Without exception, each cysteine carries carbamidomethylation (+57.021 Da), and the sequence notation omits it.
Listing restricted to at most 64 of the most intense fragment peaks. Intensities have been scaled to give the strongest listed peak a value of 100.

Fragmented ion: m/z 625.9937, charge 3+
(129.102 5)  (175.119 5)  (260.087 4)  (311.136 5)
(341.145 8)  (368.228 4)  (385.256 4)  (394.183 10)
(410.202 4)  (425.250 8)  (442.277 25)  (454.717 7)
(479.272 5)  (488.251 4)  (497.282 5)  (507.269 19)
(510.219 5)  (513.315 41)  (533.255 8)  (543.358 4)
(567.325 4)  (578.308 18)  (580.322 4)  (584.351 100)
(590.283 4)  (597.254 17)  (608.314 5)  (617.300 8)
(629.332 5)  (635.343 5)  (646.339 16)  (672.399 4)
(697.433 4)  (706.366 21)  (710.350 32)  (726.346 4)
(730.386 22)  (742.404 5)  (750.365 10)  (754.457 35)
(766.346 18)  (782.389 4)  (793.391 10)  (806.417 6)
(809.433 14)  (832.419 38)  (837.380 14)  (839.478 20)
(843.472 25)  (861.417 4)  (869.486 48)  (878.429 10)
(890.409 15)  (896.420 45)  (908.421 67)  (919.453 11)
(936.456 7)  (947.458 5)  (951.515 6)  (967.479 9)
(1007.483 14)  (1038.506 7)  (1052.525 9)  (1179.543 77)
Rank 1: AAGGHIAQSDVDGIAAGPLR
Conf.: 99%
PTMs: none; Calculated mass: 1874.9599 Da; Error: -0.3 ppm; Bond coverage: 14 of 19; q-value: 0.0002; Protein: PPM-type phosphatase domain-containing protein (PPAR00522_LOCUS18656, A0A7S0VLJ0); Observed mass: 1874.959 Da
Fragment assignments:
y1	175.119
y3-NH3	368.228
y3	385.256
b5	394.183
y4-NH3	425.250
y4	442.277
b10++	454.717
a6	479.272
b6	507.269
y5	513.315
y6-NH3	567.325
b7	578.308
y6	584.351
y7	697.433
b8	706.366
y8	754.457
b9	793.391
y9	869.486
b10-H2O	890.409
b10	908.421
y10-NH3	951.515
b11	1007.483
b13	1179.543

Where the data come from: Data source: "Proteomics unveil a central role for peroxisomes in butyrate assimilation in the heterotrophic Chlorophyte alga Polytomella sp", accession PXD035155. The analysed material came from Polytomella sp. SAG 198.80. Recorded for this sample: strain: SAG 198.80; material: cells; medium: HAP medium with acetate (1 gC/L); time: exponential growth phase. Cleavage enzyme: trypsin. The peptides were measured on Q Exactive HF.